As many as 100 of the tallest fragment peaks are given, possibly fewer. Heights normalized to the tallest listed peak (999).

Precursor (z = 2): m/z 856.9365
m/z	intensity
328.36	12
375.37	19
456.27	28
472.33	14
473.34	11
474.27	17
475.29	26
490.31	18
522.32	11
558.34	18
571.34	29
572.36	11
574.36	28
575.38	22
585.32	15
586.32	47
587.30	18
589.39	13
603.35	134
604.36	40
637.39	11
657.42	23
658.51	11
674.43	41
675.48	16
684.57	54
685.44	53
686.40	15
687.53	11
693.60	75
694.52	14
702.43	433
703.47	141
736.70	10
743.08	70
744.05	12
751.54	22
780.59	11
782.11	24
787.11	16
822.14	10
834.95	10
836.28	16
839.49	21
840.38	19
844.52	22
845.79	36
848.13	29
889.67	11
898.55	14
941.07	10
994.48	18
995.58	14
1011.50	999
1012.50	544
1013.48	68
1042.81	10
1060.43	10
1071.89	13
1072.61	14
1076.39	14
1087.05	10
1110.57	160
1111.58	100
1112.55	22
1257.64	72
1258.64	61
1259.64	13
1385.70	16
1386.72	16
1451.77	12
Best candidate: DIVQFVPYNDFLSR - 99%
Formula: C80H117N19O23 | Backbone bonds with an ion: 6 of 13 | Neutral mass: 1711.858 Da
Fragment matches: 456.27 (b4+) | 586.32 (b5-NH3+) | 587.30 (b5-NH3+ M+1) | 603.35 (b5+) | 604.36 (b5+ M+1) | 674.43 (a6+) | 693.60 (y11++) | 702.43 (b6+) | 703.47 (b6+ M+1) | 743.08 (y12++) | 751.54 (y6+) | 848.13 (p-H2O++) | 1011.50 (y8+) | 1012.50 (y8+ M+1) | 1110.57 (y9+) | 1111.58 (y9+ M+1) | 1257.64 (y10+) | 1258.64 (y10+ M+1)

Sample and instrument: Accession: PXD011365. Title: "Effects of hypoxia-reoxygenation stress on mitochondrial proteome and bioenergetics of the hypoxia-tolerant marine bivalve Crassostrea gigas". Sample organism: Magallana gigas. Sample conditions: material: gill mitochondria; extract: phosphoprotein-enriched mitochondrial proteins. Digestion was done with trypsin. Fragment tolerance: 0.5 m/z.